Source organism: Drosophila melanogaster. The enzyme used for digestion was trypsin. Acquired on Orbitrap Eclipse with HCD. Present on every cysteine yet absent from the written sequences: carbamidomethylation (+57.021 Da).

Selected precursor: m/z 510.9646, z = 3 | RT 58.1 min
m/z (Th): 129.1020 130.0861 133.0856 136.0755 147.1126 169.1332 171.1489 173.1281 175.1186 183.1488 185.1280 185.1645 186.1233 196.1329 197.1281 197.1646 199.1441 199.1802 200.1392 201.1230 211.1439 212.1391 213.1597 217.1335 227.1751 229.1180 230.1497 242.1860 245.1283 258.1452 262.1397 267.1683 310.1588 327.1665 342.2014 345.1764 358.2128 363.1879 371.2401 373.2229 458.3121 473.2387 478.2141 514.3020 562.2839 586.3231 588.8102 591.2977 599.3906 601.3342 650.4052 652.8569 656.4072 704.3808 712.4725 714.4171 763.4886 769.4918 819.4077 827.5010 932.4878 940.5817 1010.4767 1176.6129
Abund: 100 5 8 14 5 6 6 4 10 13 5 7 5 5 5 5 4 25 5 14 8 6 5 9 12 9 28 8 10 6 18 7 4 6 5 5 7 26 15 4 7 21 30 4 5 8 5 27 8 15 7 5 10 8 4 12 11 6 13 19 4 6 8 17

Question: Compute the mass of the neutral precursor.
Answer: The value is 1529.872 Da, the product of (m/z − 1.00728) and 3.

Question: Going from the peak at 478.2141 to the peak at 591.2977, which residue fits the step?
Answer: The peaks are 113.0836 apart, matching leucine or isoleucine (L/I) with residue mass 113.0841.

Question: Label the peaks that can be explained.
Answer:
262.14  y2 +KD
363.19  y3 +T
478.21  y4 +D
591.30  y5 +L
704.38  y6 +L
819.41  y7 +D
932.49  y8 +I
1176.61  y10 +PF
588.81  y10(2+)
652.86  y11(2+) +K
227.18  b2 +IL
599.39  b5 +KPF
712.47  b6 +I
827.50  b7 +D
940.58  b8 +L
345.18  y3-18
169.13  b3-18(2+)
199.18  a2
342.20  IDL internal
358.21  PFI internal
373.22  KPF internal
473.24  PFID internal
586.32  PFIDL internal

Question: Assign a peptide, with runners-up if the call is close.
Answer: ILKPFIDLLDTKD, 0.99

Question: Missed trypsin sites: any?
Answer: No cut occurred after K12, so the count is 1.